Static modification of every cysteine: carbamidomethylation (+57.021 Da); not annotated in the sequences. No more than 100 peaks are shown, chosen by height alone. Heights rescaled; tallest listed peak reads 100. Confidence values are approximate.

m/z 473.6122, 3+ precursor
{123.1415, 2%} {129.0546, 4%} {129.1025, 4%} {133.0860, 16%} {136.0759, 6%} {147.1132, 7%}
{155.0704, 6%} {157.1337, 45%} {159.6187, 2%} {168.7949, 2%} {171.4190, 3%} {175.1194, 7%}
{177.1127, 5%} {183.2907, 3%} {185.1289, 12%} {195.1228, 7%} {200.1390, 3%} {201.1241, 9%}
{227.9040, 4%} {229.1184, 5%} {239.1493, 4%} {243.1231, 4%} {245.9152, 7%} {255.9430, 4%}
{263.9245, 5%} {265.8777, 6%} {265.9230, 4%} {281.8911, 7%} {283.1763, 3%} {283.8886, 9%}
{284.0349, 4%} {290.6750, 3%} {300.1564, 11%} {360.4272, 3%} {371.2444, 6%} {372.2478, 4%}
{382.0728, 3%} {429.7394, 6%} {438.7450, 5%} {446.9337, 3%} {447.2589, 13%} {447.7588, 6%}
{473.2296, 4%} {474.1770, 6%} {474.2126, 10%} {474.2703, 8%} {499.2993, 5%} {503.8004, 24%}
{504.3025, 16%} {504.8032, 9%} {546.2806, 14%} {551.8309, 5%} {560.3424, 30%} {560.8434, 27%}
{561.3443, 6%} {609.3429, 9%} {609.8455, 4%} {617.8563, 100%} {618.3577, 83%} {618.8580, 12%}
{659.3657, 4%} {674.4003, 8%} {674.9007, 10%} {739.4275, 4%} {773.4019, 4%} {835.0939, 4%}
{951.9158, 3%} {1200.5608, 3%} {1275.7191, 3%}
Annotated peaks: 175.1194 -> y_1 +R, 499.2993 -> y_4 +PIN, 447.2589 -> y_7²⁺ +HTR, 503.8004 -> y_8²⁺ +L, 560.3424 -> y_9²⁺ +I, 617.8563 -> y_10²⁺ +D, 674.4003 -> y_11²⁺ +L, 185.1289 -> b_2 +AL, 300.1564 -> b_3 +D, 739.4275 -> y_6-NH3, 438.7450 -> y_7-NH3²⁺, 551.8309 -> y_9-NH3²⁺, 609.3429 -> y_10-NH3²⁺, 157.1337 -> a_2, 201.1241 -> LD-CO internal, 229.1184 -> LD internal, 447.7588 -> y_7²⁺ M+1, 504.3025 -> y_8²⁺ M+1, 504.8032 -> y_8²⁺ M+2, 560.8434 -> y_9²⁺ M+1, 561.3443 -> y_9²⁺ M+2, 609.8455 -> y_10-NH3²⁺ M+1, 618.3577 -> y_10²⁺ M+1, 618.8580 -> y_10²⁺ M+2, 674.9007 -> y_11²⁺ M+1
Call: ALDILHTRPINR
Probability: 0.99
Also possible: none
Elemental formula: C62H107N21O17
Theoretical neutral mass: 1417.8154 Da
Intensity explained: 68%
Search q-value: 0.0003
Protein match: L-lactate dehydrogenase (PBANKA_1340400, A0A509AR16)
Position in protein: 47-58
Organism: Plasmodium berghei
Order not fixed by the main ion series: H6-R8, P9-N11

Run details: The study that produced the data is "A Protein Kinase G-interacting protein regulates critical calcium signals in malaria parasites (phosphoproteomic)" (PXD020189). Material from Plasmodium berghei ANKA was analysed. Sample details: strain: ANKA. Proteins were subjected to digestion with trypsin. The instrument was Orbitrap Fusion Lumos.